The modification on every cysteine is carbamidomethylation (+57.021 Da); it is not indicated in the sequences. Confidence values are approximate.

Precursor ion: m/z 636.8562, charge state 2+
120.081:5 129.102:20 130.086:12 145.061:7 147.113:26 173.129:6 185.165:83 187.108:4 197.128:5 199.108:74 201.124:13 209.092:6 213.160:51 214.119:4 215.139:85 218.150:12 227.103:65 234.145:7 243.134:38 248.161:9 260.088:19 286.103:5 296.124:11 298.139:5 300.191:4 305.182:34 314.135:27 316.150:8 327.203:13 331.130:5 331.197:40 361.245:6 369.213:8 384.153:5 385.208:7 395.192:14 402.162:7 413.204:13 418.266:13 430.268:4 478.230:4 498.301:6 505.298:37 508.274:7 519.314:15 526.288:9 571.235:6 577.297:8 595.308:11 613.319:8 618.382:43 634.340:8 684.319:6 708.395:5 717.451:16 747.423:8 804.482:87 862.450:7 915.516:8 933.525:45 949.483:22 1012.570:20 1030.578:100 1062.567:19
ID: IEPESVLSISAK
Certainty: 99%
Other possibilities: nothing close
Elemental formula: C56H97N13O20 | Theoretical neutral mass: 1271.6973 Da | Precursor mass error: +0.4 ppm | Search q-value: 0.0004 | Neutral mass: 1271.698 Da | Stretches of unproven order: I1-E2
Matched peaks:
y10	1030.578
y8	804.482
a2	215.139
int. VL-28	185.165
int. EP-28	199.108
int. EP	227.103
int. VL	213.160
y9	933.525
y6	618.382
b2	243.134
y5	505.298
y3	305.182
int. PES	314.135
y1	147.113
y10-18	1012.570
y1-18	129.102
y7	717.451
y4	418.266
int. PESV	413.204
y2-17	201.124
y2	218.150
y1-17	130.086
int. PES-18	296.124
int. PESVL	526.288
y9-18	915.516
int. PESVLS	613.319
int. ESV	316.150
int. EP-18	209.092
int. ESV-18	298.139
int. SVL	300.191
int. SV	187.108

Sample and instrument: Species in the dataset: Spodoptera frugiperda and Trichoplusia ni. Sample details: strain: Sf21; material: cells; extract: tryptic peptides, high pH reversed-phase prefractionated; method: MaxQuant Andromeda peak list, HCD FTMS. Peptides were generated by digestion with trypsin. Fragment peaks have been charge-reduced to 1+ wherever their charge could be determined.